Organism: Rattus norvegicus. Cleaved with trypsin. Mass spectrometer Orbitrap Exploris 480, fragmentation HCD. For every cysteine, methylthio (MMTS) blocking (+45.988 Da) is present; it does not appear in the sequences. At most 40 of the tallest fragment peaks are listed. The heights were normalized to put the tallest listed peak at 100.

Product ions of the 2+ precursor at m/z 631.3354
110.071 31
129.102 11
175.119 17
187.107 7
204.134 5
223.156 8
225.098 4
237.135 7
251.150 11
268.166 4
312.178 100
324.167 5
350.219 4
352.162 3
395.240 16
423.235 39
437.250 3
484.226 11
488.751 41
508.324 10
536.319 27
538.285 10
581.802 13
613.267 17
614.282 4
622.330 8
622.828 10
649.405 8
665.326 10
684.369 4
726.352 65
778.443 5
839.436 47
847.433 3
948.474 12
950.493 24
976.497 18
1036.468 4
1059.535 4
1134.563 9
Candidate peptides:
* VSVHIIEGDHR (very strong)
Modified residues: none
Mass error: -1.0 ppm
Explained intensity: 89%
Cleavages seen: 9 of 10
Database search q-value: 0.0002
Species: Rattus norvegicus
Order taken from the database: G8-D9
What each peak is:
| m/z | ion |
|---|---|
| 312.178 | y_2 |
| 726.352 | y_6 |
| 839.436 | y_7 |
| 488.751 | y_8++ |
| 423.235 | b_4 |
| 110.071 | immonium H |
| 536.319 | b_5 |
| 950.493 | b_9 |
| 976.497 | y_8 |
| 613.267 | y_5 |
| 175.119 | y_1 |
| 395.240 | a_4 |
| 581.802 | y_10++ |
| 484.226 | y_4 |
| 251.150 | internal HI |
| 538.285 | y_9++ |
| 622.828 | precursor-NH3++ |
| 508.324 | a_5 |
| 622.330 | precursor-H2O++ |
| 223.156 | internal HI-CO |
| 649.405 | b_6 |
| 237.135 | internal VH |
| 187.107 | b_2 |
| 778.443 | b_7 |
| 324.167 | internal SVH |
| 268.166 | b_3-H2O |
| 350.219 | internal VHI |
| 437.250 | internal SVHI |